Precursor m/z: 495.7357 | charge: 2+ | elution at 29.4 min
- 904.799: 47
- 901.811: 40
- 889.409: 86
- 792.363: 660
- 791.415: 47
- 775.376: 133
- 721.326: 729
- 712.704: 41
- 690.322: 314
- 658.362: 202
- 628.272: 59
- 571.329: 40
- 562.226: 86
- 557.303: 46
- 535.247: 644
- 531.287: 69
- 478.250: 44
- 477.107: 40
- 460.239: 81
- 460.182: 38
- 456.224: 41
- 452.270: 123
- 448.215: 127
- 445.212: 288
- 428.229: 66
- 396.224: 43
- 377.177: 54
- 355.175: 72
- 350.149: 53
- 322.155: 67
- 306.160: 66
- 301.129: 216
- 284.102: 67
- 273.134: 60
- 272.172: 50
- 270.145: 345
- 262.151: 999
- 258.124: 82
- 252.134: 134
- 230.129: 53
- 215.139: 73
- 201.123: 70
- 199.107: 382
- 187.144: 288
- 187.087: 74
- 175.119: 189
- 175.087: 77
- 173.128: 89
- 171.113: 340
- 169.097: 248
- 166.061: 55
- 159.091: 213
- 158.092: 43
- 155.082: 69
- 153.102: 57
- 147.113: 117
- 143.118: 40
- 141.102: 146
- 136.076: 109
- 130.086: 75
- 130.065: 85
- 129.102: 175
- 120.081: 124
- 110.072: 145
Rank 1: TPAWSADSR - 99%
Modified residues: none | Chemical formula: C42H63N13O15 | Monoisotopic mass: 989.4567 Da | Error: +0.2 ppm | Explained intensity: 62% | Cleavages seen: 8 of 8 | Protein match: Transcription elongation factor SPT5 (A0A0F7SS46) | Position in protein: 903-911 | Organism: Phaffia rhodozyma | Observed mass: 989.457 Da | Residues whose order the peaks leave open: none
Annotation:
mz,ion
141.102,int PA-CO
158.092,y1-NH3+
159.091,imm W
169.097,int PA
171.113,a2+
175.119,y1+
199.107,b2+
230.129,int AW-CO
252.134,b3-H2O+
258.124,int AW
262.151,y2+
270.145,b3+
355.175,int PAW
377.177,y3+
428.229,a4+
445.212,y8++
448.215,y4+
456.224,b4+
460.182,int WSAD
535.247,y5+
628.272,int PAWSAD
721.326,y6+
792.363,y7+
889.409,y8+

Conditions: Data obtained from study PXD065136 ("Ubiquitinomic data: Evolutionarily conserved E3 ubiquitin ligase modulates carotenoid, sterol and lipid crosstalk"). Taxonomy: Phaffia rhodozyma. The sample: strain: CBS 6938; material: cells; time: 12 h culture; extract: K-ε-GG ubiquitin remnant peptide enrichment. Cleaved with trypsin. These are HCD spectra acquired on Q Exactive HF-X.